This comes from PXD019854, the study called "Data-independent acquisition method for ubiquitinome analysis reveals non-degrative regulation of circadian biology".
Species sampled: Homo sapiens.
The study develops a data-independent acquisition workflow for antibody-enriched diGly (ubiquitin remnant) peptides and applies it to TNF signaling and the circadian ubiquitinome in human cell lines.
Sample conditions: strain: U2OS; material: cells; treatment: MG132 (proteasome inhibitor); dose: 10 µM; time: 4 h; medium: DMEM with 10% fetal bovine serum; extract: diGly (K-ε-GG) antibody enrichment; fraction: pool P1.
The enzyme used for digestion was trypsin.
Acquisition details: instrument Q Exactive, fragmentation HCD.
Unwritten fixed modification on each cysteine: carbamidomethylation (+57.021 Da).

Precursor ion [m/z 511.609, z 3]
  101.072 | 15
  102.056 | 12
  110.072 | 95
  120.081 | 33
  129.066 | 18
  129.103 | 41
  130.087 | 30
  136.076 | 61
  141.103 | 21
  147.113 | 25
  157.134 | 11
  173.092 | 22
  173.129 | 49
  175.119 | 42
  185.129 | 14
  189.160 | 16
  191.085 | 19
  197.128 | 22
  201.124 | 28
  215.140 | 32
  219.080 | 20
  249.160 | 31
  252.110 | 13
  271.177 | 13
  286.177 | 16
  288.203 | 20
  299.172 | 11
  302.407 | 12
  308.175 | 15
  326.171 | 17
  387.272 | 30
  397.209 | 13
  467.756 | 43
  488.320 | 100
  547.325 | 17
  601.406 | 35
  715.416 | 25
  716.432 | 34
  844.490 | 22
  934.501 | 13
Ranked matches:
#1 M[+15.9949]AEK[+114.0429]VGADITVLR (confidence 99%)
Modified residues: oxidation on M1 and a diglycine remnant of ubiquitin on K4; Chemical formula: C64H113N19O22S; Theoretical neutral mass: 1531.8028 Da; Backbone bonds with an ion: 8 of 12; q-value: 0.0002; Measured neutral mass: 1531.805 Da
Assigned peaks: 175.119 y1, 288.203 y2, 387.272 y3, 488.320 y4, 601.406 y5, 716.432 y6, 844.490 y8, 219.080 b2, 271.177 y2-NH3, 191.085 a2, 102.056 immonium E